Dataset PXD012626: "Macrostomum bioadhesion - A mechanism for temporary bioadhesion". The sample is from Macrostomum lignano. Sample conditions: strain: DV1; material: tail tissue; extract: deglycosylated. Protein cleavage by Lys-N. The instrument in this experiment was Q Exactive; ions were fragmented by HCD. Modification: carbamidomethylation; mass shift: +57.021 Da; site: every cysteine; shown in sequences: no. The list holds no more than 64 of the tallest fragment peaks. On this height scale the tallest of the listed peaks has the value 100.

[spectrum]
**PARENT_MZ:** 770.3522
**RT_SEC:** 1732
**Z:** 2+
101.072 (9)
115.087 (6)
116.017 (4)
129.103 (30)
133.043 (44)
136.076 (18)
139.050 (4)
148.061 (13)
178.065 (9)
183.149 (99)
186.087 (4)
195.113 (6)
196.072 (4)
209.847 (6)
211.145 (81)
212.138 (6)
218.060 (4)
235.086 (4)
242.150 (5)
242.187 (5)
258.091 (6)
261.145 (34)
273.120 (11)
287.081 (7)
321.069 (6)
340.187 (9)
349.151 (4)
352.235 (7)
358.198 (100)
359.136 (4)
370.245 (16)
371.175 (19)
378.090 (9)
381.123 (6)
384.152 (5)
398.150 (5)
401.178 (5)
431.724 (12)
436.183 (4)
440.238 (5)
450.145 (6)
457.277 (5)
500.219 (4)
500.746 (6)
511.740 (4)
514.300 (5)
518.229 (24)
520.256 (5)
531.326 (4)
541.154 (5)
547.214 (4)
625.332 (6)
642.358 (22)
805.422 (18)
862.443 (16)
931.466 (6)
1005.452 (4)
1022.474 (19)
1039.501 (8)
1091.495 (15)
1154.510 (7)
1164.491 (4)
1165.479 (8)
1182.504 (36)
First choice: KLQSGQYGCCPLE
Probability correct: 99%
Formula: C64H102N18O22S2 | Calculated mass: 1538.6857 Da | Share of listed intensity explained: 82% | Bond coverage: 11 of 12 | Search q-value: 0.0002 | Neutral mass: 1538.690 Da
Identified fragments: 101.07 is immonium Q, 133.04 is immonium C(cam), 136.08 is immonium Y, 148.06 is y1, 183.15 is int(PL-CO), 186.09 is int(GQ), 211.15 is int(PL), 218.06 is int(GC), 242.15 is int(LQ), 242.19 is b2, 258.09 is int(CP), 261.15 is y2, 273.12 is int(QSG), 321.07 is int(CC), 340.19 is y3-H2O, 349.15 is int(GQY), 352.24 is b3-H2O, 358.20 is y3, 370.25 is b3, 371.18 is int(CPL), 378.09 is int(GCC), 381.12 is int(YGC), 401.18 is int(QSGQ), 431.72 is b8(2+), 436.18 is int(SGQY), 457.28 is b4, 500.22 is y4-H2O, 511.74 is b9(2+), 514.30 is b5, 518.23 is y4, 541.15 is int(YGCC), 625.33 is b6-NH3, 642.36 is b6, 805.42 is b7, 862.44 is b8, 1005.45 is b9-NH3, 1022.47 is b9, 1154.51 is a10, 1164.49 is b10-H2O, 1165.48 is b10-NH3, 1182.50 is b10